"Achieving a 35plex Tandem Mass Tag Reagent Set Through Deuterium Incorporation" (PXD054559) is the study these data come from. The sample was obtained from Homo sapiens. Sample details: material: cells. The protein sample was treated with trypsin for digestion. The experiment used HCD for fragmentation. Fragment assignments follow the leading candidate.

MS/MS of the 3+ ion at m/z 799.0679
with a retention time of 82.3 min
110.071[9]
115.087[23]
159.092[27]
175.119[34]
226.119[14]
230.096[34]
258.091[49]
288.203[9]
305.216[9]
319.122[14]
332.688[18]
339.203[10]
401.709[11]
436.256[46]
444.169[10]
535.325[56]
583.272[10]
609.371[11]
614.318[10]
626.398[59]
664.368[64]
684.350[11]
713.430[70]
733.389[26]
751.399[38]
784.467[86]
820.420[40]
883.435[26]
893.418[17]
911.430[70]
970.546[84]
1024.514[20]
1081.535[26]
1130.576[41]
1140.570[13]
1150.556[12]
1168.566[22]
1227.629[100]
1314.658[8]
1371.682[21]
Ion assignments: 175.119 y1 +R, 288.203 y2 +L, 626.398 y5 +PQL, 713.430 y6 +S, 784.467 y7 +A, 970.546 y8 +W, 1130.576 y9 +C(+57.02), 1227.629 y10 +P, 614.318 y10(2+), 1314.658 y11 +S, 1371.682 y12 +G, 436.256 b1 +(+304.21)-M, 535.325 b2 +V, 664.368 b3 +E, 751.399 b4 +S, 911.430 b5 +C(+57.02), 1024.514 b6 +L, 1081.535 b7 +G, 1168.566 b8 +S, 609.371 y5-NH3, 733.389 b4-H2O, 893.418 b5-H2O, 1150.556 b8-H2O, 883.435 a5, 1140.570 a8, 226.119 int. PQ, 230.096 int. PC(+57.02)-CO, 258.091 int. PC(+57.02), 339.203 int. PQL, 444.169 int. PC(+57.02)W, 159.092 imm W, 305.216 cleaved tag
Best candidate: (+304.21)-MVESC(+57.02)LGSPC(+57.02)WASPQLLR (0.99)
Elemental formula: C97[13C]7H168N26[15N]2O30S3 | Theoretical neutral mass: 2394.1819 Da | Cleavages seen: 15 of 17 | From protein: Ribosomal biogenesis protein LAS1L (LAS1L, Q9Y4W2) | Protein's organism: Homo sapiens